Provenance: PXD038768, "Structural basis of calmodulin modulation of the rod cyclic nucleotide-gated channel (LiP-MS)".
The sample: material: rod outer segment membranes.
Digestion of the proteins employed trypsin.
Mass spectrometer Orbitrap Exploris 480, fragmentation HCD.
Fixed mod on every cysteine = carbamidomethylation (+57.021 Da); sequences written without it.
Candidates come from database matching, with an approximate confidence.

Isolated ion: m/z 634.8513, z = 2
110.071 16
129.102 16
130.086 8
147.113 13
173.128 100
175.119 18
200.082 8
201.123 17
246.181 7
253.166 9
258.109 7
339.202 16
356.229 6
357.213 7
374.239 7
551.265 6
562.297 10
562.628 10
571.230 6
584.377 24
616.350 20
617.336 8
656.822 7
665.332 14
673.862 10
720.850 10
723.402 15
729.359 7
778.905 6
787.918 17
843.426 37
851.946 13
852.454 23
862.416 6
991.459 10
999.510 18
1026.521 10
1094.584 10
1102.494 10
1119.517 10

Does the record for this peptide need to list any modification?
No modifications to list.

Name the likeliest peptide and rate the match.
LRGVPAEEIER
Posterior probability: 99%

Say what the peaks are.
| m/z | ion |
|---|---|
| 175.119 | y(1) +R |
| 843.426 | y(7) |
| 999.510 | y(9) +GV |
| 852.454 | b(8) |
| 1094.584 | b(10) +IE |
| 253.166 | b(2)-NH3 |

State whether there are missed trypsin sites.
1 missed, following R2.

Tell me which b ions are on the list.
b8 and b10.

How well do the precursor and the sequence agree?
The error is -0.3 ppm relative to the theoretical m/z of 634.8515.